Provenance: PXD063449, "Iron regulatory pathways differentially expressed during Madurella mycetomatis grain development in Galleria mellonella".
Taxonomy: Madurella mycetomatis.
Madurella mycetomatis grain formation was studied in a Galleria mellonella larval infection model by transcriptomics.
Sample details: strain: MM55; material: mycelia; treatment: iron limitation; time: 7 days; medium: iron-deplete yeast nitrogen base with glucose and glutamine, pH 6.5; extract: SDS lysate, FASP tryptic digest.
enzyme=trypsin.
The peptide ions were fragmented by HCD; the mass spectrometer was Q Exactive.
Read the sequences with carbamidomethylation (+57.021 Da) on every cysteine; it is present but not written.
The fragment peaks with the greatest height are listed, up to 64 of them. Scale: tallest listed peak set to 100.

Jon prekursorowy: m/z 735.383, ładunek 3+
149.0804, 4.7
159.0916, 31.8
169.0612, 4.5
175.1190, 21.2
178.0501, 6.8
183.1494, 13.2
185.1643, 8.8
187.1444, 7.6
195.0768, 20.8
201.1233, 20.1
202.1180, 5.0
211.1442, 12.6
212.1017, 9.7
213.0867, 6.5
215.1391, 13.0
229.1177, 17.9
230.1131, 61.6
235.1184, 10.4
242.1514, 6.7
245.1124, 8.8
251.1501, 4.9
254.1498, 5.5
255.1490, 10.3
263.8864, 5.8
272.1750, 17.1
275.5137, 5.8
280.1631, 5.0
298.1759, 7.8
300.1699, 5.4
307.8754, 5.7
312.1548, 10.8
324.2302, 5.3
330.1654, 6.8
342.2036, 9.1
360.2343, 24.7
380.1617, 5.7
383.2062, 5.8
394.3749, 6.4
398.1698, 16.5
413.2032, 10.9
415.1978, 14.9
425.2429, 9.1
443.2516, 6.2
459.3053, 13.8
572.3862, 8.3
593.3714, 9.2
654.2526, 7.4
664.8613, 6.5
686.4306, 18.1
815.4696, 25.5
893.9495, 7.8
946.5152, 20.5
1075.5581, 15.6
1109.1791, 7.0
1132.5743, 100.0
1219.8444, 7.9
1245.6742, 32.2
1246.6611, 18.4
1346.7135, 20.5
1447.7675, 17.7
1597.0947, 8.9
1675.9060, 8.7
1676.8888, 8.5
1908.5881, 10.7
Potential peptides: {"TQWLDLTTLGEMENLVGKR": 0.99}
PTMs: none
Molecular formula: C96H158N26O31S
Calculated mass: 2203.1307 Da
Intensity explained: 65%
From protein: Xanthine phosphoribosyltransferase 1 (MMYC01_209652, A0A175VQH6)
Measured neutral mass: 2203.127 Da
Ion assignments: y_10 = 1132.5743; b_2 = 230.1131; y_11 = 1245.6742; immonium W = 159.0916; y_7 = 815.4696; y_3 = 360.2343; y_1 = 175.1190; y_8 = 946.5152; y_12 = 1346.7135; internal LD-CO = 201.1233; y_6 = 686.4306; internal LD = 229.1177; y_13 = 1447.7675; internal WL-CO = 272.1750; y_9 = 1075.5581; internal WLD = 415.1978; y_4 = 459.3053; internal LT = 215.1391; internal DLT-H2O = 312.1548; b_2-H2O = 212.1017; internal LDL = 342.2036; y_5 = 572.3862; internal LT-CO = 187.1444; internal DLT = 330.1654; b_2-NH3 = 213.0867; y_12-H2O++ = 664.8613; internal LDLT = 443.2516; internal WL = 300.1699; a_2 = 202.1180